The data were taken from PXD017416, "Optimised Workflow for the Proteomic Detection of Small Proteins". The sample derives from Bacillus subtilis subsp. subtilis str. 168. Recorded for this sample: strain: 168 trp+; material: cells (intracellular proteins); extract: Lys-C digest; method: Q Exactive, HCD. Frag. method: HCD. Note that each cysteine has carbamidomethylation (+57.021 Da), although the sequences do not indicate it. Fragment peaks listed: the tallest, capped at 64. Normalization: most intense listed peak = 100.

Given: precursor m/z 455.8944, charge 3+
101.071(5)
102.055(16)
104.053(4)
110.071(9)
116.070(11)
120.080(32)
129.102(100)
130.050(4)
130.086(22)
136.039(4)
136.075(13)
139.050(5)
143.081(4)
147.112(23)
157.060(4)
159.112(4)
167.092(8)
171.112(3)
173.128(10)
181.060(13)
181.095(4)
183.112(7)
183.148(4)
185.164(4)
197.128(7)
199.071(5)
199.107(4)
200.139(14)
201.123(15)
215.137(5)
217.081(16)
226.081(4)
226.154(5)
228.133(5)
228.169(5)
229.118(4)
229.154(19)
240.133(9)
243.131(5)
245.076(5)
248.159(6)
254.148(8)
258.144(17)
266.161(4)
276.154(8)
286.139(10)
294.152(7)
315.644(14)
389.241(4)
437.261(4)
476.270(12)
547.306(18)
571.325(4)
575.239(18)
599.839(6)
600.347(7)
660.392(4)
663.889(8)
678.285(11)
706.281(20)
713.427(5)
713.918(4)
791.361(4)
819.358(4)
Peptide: STDRDMIASLEK
Estimated confidence: 0.99
Chemical formula: C55H96N16O22S; Error: +0.6 ppm; Bond coverage: 7 of 11; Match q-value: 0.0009; Measured neutral mass: 1364.661 Da
Peak annotations:
101.071(5) none
102.055(16) Imm-E
104.053(4) Imm-M
110.071(9) none
116.070(11) none
120.080(32) none
129.102(100) y1-H2O
130.050(4) none
130.086(22) y1-NH3
136.039(4) none
136.075(13) none
139.050(5) none
143.081(4) none
147.112(23) y1
157.060(4) none
159.112(4) none
167.092(8) none
171.112(3) none
173.128(10) none
181.060(13) none
181.095(4) none
183.112(7) none
183.148(4) none
185.164(4) none
197.128(7) none
199.071(5) none
199.107(4) none
200.139(14) none
201.123(15) none
215.137(5) none
217.081(16) none
226.081(4) none
226.154(5) none
228.133(5) none
228.169(5) none
229.118(4) none
229.154(19) none
240.133(9) none
243.131(5) none
245.076(5) none
248.159(6) none
254.148(8) none
258.144(17) y2-H2O
266.161(4) none
276.154(8) y2
286.139(10) none
294.152(7) none
315.644(14) none
389.241(4) y3
437.261(4) none
476.270(12) y4
547.306(18) y5
571.325(4) none
575.239(18) b5
599.839(6) none
600.347(7) none
660.392(4) y6
663.889(8) none
678.285(11) a6
706.281(20) b6
713.427(5) none
713.918(4) none
791.361(4) none
819.358(4) b7